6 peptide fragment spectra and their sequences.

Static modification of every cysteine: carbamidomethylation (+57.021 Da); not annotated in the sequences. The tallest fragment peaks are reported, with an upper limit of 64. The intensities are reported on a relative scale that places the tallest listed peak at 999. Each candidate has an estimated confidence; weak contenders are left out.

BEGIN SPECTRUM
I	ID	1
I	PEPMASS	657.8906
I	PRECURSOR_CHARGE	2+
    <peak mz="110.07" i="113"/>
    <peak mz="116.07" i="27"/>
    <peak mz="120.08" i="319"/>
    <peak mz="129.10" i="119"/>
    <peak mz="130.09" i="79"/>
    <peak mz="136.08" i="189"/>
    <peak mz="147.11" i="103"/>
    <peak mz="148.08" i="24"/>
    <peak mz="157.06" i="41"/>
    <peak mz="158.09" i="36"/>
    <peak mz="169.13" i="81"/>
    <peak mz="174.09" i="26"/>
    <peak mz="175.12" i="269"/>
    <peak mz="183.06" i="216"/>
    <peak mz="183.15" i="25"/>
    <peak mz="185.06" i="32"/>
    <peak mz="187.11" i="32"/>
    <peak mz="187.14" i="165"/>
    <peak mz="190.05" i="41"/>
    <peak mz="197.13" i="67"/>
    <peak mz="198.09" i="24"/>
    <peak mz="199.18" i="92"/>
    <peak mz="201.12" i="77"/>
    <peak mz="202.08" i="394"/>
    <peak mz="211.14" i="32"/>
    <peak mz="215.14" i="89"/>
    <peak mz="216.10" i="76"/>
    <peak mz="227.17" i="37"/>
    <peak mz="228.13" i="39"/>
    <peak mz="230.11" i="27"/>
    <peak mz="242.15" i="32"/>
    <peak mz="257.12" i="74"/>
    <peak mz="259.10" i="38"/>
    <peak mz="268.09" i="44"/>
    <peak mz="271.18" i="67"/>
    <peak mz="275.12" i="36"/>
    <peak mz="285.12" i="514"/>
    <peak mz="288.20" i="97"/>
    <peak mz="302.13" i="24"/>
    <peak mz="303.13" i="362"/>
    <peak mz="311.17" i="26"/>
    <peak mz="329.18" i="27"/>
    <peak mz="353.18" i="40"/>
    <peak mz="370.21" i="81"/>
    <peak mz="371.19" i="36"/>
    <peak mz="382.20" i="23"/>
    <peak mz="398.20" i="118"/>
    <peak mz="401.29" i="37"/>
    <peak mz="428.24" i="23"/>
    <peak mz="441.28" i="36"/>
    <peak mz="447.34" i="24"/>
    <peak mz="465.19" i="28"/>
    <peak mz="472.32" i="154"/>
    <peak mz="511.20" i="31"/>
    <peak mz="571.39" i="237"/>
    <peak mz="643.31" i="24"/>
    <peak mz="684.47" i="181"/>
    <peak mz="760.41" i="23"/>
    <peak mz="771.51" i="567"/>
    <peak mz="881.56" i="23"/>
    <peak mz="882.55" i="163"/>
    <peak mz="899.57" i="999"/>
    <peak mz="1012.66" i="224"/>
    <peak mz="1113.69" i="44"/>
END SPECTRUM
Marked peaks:
mz,ion
175.12,y(1)
288.20,y(2)
401.29,y(3)
472.32,y(4)
571.39,y(5)
684.47,y(6)
771.51,y(7)
899.57,y(8)
1012.66,y(9)
1113.69,y(10)
202.08,b(2)
303.13,b(3)
158.09,y(1)-NH3
271.18,y(2)-NH3
881.56,y(8)-H2O
882.55,y(8)-NH3
441.28,y(8)-H2O²⁺
185.06,b(2)-NH3
285.12,b(3)-H2O
398.20,b(4)-H2O
174.09,a(2)
187.14,int. TI-CO
197.13,int. TI-H2O
198.09,int. NT-H2O
199.18,int. IL-CO
201.12,int. SL
215.14,int. TI
216.10,int. NT
227.17,int. IL
242.15,int. IQ
311.17,int. NTI-H2O
329.18,int. NTI
ID: SNTIQSLVAILR
Probability correct: 0.99
Alternatives: -
Theoretical neutral mass: 1313.7667 Da
Cleavages seen: 10 of 11
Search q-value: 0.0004
Observed mass: 1313.767 Da

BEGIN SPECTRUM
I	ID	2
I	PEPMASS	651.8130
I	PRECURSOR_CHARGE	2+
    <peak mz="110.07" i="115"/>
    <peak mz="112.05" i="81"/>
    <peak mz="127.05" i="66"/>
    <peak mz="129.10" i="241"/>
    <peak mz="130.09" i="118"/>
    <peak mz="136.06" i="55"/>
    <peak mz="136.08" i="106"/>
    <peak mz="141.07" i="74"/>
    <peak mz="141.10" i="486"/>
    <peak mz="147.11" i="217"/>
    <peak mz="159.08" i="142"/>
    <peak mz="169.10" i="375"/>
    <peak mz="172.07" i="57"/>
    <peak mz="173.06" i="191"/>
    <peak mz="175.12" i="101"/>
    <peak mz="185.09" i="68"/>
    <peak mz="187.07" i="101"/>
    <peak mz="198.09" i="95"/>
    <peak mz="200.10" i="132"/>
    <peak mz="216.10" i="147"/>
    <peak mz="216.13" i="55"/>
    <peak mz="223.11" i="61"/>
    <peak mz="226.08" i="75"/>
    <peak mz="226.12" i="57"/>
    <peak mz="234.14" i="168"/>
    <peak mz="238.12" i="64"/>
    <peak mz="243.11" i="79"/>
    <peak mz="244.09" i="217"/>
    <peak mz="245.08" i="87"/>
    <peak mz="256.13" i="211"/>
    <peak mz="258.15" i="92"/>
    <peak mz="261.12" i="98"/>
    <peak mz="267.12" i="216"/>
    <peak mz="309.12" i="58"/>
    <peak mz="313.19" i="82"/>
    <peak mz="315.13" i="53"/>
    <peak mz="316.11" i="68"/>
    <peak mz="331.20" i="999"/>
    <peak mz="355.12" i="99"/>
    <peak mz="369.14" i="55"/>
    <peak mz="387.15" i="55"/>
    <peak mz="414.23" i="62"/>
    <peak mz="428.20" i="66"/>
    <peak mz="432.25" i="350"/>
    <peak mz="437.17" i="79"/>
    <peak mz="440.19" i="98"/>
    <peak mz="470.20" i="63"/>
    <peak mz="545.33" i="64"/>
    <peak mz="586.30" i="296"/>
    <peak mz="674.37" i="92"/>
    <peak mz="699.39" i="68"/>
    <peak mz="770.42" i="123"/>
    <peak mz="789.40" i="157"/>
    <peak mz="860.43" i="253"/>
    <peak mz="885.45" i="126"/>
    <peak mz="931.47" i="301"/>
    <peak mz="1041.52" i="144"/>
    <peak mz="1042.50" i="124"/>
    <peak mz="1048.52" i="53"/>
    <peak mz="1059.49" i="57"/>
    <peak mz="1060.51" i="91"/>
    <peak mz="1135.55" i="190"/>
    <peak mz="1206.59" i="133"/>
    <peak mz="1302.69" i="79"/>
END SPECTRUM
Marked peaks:
mz,ion
147.11,y(1)
234.14,y(2)
331.20,y(3)
432.25,y(4)
545.33,y(5)
674.37,y(6)
789.40,y(7)
860.43,y(8)
931.47,y(9)
173.06,b(2)
244.09,b(3)
129.10,y(1)-H2O
130.09,y(1)-NH3
216.13,y(2)-H2O
313.19,y(3)-H2O
414.23,y(4)-H2O
1041.52,y(10)-H2O
1042.50,y(10)-NH3
226.08,b(3)-H2O
355.12,b(4)-NH3
216.10,a(3)
159.08,int. N(+0.98)A-CO
185.09,int. PS
187.07,int. N(+0.98)A
200.10,int. AQ
245.08,int. DE
315.13,int. N(+0.98)AQ
316.11,int. ADE
387.15,int. AADE
ID: GN(+0.98)AQAADEITPSK
Probability correct: 0.98
Alternatives: -
Theoretical neutral mass: 1301.6099 Da
Cleavages seen: 11 of 12
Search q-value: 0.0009
Taxon: Spodoptera frugiperda
Observed mass: 1301.611 Da

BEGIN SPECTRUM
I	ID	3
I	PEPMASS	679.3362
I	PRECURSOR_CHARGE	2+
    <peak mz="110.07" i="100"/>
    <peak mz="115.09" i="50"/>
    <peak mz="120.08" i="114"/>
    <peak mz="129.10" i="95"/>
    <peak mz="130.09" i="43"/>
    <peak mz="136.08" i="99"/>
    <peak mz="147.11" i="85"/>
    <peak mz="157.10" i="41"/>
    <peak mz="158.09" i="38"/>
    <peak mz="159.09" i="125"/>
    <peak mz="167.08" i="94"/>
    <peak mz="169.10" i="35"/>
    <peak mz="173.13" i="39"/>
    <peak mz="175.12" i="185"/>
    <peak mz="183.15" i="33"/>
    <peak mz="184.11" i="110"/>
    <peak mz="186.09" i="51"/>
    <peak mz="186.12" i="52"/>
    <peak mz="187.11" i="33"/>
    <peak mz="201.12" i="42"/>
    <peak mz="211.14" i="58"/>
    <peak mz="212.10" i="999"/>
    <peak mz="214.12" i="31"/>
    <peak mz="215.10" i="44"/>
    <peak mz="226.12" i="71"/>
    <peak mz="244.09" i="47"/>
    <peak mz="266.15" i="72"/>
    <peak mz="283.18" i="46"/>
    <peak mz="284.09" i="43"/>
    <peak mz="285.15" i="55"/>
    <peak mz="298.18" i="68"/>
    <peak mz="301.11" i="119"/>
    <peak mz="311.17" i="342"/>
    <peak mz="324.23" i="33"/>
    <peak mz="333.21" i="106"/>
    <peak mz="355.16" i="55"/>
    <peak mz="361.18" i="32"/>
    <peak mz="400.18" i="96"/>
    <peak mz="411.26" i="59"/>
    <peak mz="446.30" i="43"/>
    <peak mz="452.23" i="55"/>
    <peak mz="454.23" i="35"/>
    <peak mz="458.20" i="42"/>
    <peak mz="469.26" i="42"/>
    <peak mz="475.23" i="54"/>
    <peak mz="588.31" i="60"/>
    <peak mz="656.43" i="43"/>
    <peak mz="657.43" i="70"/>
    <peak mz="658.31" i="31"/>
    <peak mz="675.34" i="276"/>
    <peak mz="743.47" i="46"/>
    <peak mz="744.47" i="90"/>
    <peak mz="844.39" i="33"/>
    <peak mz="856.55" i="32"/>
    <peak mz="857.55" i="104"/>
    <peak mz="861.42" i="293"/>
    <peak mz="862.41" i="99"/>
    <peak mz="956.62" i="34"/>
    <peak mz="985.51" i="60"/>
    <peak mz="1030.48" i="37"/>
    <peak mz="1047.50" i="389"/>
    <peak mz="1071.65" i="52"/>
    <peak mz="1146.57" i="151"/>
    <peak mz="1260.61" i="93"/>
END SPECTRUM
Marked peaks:
mz,ion
175.12,y(1)
361.18,y(3)
475.23,y(4)
588.31,y(5)
675.34,y(6)
861.42,y(7)
1047.50,y(8)
1146.57,y(9)
1260.61,y(10)
212.10,b(2)
311.17,b(3)
158.09,y(1)-NH3
458.20,y(4)-NH3
658.31,y(6)-NH3
844.39,y(7)-NH3
1030.48,y(8)-NH3
184.11,a(2)
283.18,a(3)
173.13,int. SL-CO
186.12,int. NV-CO
201.12,int. SL
214.12,int. NV
285.15,int. LNG
301.11,int. NGE
159.09,W immonium
ID: PNVWWSLNGER
Probability correct: 0.99
Alternatives: -
Theoretical neutral mass: 1356.6575 Da
Cleavages seen: 9 of 10
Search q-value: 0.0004
Observed mass: 1356.658 Da

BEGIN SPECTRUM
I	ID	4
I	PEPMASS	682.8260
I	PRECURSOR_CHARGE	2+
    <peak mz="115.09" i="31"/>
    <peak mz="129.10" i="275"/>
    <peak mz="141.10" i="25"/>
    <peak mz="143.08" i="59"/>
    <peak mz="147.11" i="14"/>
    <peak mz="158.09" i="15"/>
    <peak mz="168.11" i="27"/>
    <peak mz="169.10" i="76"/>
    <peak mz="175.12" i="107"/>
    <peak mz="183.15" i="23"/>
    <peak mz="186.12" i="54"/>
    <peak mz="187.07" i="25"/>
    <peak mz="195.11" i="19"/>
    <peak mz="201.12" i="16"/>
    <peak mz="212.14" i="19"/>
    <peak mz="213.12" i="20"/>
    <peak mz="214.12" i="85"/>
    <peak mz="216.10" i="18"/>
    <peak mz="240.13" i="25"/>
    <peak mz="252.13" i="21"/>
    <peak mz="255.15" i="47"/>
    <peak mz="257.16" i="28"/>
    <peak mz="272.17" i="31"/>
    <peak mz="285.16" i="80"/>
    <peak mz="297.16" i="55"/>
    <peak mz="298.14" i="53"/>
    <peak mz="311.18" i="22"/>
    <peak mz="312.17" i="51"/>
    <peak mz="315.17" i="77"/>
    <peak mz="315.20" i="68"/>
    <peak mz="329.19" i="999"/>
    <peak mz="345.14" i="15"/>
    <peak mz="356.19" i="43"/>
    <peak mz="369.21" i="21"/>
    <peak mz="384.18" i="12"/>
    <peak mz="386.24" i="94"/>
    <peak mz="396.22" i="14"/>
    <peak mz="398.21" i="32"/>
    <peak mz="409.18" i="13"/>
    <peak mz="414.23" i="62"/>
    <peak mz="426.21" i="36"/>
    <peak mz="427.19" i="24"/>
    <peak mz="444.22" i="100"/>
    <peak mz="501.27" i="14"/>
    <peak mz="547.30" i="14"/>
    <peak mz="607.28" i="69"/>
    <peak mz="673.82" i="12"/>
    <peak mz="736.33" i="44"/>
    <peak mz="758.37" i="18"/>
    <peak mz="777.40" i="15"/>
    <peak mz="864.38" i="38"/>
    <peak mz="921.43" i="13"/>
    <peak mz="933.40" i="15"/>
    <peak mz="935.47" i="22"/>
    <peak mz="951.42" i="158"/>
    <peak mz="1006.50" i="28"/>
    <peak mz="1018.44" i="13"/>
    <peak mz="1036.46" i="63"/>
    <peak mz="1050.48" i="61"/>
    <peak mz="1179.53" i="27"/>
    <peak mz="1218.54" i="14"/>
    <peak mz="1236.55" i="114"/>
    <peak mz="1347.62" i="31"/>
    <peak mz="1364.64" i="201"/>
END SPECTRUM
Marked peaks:
mz,ion
175.12,y(1)
272.17,y(2)
329.19,y(3)
444.22,y(4)
607.28,y(5)
736.33,y(6)
864.38,y(7)
951.42,y(8)
1050.48,y(9)
1179.53,y(10)
1236.55,y(11)
186.12,b(2)
315.17,b(3)
414.23,b(4)
501.27,b(5)
758.37,b(7)
921.43,b(8)
1036.46,b(9)
158.09,y(1)-NH3
255.15,y(2)-NH3
312.17,y(3)-NH3
426.21,y(4)-H2O
427.19,y(4)-NH3
933.40,y(8)-H2O
1218.54,y(11)-H2O
168.11,b(2)-H2O
169.10,b(2)-NH3
297.16,b(3)-H2O
298.14,b(3)-NH3
396.22,b(4)-H2O
1018.44,b(9)-H2O
386.24,a(4)
673.82,precursor-H2O²⁺
1364.64,precursor
187.07,int. GE
216.10,int. SQ
345.14,int. SQE
ID: KGEVSQEYN(+0.98)GPR
Probability correct: 0.99
Alternatives: -
Theoretical neutral mass: 1363.6368 Da
Cleavages seen: 11 of 11
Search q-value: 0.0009
Observed mass: 1363.637 Da

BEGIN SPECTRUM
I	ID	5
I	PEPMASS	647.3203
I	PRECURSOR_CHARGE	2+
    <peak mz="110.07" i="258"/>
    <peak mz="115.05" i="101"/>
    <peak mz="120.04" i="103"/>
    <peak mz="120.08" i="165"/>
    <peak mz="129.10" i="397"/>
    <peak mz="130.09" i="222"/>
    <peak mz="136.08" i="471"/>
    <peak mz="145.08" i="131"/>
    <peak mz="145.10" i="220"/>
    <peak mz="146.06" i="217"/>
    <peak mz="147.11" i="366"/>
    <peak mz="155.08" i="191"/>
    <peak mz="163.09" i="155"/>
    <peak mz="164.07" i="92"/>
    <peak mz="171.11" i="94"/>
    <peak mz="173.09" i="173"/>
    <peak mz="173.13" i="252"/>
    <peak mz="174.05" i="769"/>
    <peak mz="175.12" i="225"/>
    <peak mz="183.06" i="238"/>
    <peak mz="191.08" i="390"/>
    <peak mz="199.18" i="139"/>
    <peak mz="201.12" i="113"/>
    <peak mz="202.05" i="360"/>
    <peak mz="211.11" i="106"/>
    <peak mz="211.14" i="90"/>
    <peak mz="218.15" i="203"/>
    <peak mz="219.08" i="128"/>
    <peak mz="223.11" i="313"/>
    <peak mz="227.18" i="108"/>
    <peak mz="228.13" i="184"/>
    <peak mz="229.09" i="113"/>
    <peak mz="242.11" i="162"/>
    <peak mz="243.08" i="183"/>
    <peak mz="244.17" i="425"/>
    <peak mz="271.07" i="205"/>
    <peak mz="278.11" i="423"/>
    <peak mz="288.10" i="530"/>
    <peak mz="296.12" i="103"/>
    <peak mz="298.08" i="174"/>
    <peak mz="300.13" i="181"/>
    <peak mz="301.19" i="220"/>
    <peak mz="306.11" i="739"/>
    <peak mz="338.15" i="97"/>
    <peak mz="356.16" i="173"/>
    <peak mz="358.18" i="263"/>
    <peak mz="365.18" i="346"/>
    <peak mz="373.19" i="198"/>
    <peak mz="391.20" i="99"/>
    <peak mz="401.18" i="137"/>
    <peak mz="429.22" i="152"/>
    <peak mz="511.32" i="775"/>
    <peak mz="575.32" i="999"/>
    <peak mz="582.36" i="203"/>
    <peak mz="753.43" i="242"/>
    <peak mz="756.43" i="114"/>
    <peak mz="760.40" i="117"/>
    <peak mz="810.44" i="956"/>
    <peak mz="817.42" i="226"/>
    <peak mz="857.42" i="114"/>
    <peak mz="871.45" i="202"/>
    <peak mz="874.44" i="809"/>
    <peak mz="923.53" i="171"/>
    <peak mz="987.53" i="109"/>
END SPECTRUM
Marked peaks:
mz,ion
147.11,y(1)
244.17,y(2)
756.43,y(7)
871.45,y(8)
173.09,b(2)
129.10,y(1)-H2O
130.09,y(1)-NH3
155.08,b(2)-H2O
242.11,b(3)-H2O
145.10,a(2)
136.08,Y immonium
ID: ATSYDAVNDLPK
Probability correct: 0.85
Alternatives: anything else (confidence 0.15)
Theoretical neutral mass: 1292.6248 Da
Cleavages seen: 5 of 11
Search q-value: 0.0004
Taxon: Spodoptera frugiperda
Observed mass: 1292.626 Da

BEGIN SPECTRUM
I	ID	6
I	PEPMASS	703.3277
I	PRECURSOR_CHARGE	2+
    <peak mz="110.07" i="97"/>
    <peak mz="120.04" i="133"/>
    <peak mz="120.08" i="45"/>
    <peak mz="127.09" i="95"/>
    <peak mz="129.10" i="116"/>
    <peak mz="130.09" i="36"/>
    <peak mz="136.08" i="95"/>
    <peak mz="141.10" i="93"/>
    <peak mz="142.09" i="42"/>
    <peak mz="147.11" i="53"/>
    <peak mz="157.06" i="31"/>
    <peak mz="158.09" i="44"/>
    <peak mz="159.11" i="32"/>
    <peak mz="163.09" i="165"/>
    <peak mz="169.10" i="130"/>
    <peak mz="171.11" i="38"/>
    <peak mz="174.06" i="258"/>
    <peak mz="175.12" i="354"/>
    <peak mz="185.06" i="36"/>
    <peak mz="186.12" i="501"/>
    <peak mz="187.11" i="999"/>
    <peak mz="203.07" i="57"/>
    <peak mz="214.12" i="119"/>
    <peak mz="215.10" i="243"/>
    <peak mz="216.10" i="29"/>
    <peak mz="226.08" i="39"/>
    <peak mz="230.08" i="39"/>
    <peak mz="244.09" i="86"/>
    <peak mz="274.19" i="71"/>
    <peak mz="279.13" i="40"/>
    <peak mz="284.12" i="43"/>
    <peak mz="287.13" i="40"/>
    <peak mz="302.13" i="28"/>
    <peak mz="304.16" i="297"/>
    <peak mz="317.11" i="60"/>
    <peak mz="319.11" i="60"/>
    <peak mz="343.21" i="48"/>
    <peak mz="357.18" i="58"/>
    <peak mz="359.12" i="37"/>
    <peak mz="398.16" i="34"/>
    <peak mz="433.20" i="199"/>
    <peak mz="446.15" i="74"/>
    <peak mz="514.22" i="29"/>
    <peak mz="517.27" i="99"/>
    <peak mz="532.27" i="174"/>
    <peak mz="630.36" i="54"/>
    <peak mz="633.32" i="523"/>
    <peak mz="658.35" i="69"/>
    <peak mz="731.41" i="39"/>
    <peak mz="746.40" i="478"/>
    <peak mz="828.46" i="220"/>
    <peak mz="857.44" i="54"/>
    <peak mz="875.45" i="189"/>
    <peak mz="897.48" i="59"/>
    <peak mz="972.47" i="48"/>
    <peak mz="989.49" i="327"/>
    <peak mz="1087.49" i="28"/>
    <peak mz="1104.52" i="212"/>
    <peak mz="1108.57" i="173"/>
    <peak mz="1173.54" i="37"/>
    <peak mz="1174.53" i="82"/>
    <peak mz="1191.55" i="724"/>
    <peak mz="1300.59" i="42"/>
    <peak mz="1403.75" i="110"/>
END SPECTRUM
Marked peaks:
mz,ion
175.12,y(1)
304.16,y(2)
433.20,y(3)
532.27,y(4)
633.32,y(5)
746.40,y(6)
875.45,y(7)
989.49,y(8)
1104.52,y(9)
1191.55,y(10)
215.10,b(2)
302.13,b(3)
158.09,y(1)-NH3
287.13,y(2)-NH3
857.44,y(7)-H2O
972.47,y(8)-NH3
1087.49,y(9)-NH3
1173.54,y(10)-H2O
1174.53,y(10)-NH3
284.12,b(3)-H2O
187.11,a(2)
185.06,int. SD-H2O
203.07,int. SD
216.10,int. NE-CO
226.08,int. NE-H2O
230.08,int. DN
244.09,int. NE
317.11,int. SDN
357.18,int. NEL
359.12,int. DNE
446.15,int. SDNE
ID: N(+0.98)VSDNELTVEER
Probability correct: 0.95
Alternatives: -
Theoretical neutral mass: 1404.6369 Da
Cleavages seen: 10 of 11
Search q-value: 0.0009
Observed mass: 1404.641 Da

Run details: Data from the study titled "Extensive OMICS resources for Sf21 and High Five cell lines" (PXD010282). The study covers Spodoptera frugiperda and Trichoplusia ni. The digesting enzyme was trypsin. These are deconvoluted peaks, so an ion of higher charge, the precursor included, can appear at its 1+ m/z.